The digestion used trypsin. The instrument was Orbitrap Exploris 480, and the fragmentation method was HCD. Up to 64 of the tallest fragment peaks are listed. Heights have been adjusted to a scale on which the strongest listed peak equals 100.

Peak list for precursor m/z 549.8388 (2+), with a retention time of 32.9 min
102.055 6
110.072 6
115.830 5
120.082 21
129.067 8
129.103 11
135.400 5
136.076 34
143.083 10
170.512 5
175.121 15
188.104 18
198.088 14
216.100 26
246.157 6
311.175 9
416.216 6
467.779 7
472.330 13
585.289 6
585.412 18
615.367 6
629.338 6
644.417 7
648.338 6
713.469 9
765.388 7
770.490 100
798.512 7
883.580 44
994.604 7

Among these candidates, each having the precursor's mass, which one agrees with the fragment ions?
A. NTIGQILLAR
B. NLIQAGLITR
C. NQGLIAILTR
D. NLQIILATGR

A.

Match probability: 0.99
Ion assignments:
mz,ion
175.121,y(1)
188.104,a(2)
198.088,b(2)-H2O
216.100,b(2)
246.157,y(2)
311.175,b(3)-H2O
472.330,y(4)
585.412,y(5)
713.469,y(6)
770.490,y(7)
883.580,y(8)